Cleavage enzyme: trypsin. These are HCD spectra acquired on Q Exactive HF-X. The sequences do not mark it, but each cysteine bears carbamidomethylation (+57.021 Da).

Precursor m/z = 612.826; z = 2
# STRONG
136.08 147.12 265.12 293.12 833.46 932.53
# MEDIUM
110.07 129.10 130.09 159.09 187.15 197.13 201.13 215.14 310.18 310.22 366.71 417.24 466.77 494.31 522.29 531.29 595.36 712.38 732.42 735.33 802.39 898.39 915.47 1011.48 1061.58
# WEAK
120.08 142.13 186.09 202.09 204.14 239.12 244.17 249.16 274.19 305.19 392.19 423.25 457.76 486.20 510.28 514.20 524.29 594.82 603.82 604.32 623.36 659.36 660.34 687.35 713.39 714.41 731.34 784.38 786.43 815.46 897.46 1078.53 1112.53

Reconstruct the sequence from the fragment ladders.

The neutral mass of the precursor (m/z 612.826, 2+) is 1223.637 Da.

The y series is read from the C-terminus and starts from water plus a proton (19.018):
y1 147.12: +128.10 = K
y2 310.18: +163.06 = Y
y4 494.31: +184.13 = tentatively A + L/I, order unknown
y5 595.36: +101.05 = T
y6 732.42: +137.06 = H
y7 833.46: +101.04 = T
y8 932.53: +99.07 = V
y9 1061.58: +129.05 = E
From: last y ion; to: whole peptide (MH+); difference: 163.06 = Y

From the N-terminus, the b series, with one proton (1.007) as its origin:
b2 293.12: +292.11 = tentatively E + Y, order unknown
b3 392.19: +99.07 = V
b(n) 731.34: +339.15 = an open gap
b(n) 802.39: +71.05 = A
b(n) 915.47: +113.08 = L/I
b(n) 1078.53: +163.06 = Y
(MH+ - H2O) less the final b ion: 128.10 = K

The matched peptide is YEVTHTALYK, calculated mass 1223.619 Da. These steps cannot tell L from I.

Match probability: 99%
Fragment assignments: {"y1": 147.12, "y2": 310.18, "y4": 494.31, "y5": 595.36, "y6": 732.42, "y6^2": 366.71, "y7": 833.46, "y7^2": 417.24, "y8": 932.53, "y8^2": 466.77, "y9": 1061.58, "y9^2": 531.29, "b2": 293.12, "b3": 392.19, "b6": 731.34, "b7": 802.39, "b8": 915.47, "b9": 1078.53, "y1-18": 129.10, "y1-17": 130.09, "y6-18": 714.41, "y7-18": 815.46, "y8-18^2": 457.76, "y9-18^2": 522.29, "b7-18": 784.38, "b8-18": 897.46, "a2": 265.12, "parent-18^2": 603.82, "parent-17^2": 604.32, "int(VT)": 201.13, "int(TH)": 239.12, "Imm-H": 110.07, "Imm-Y": 136.08}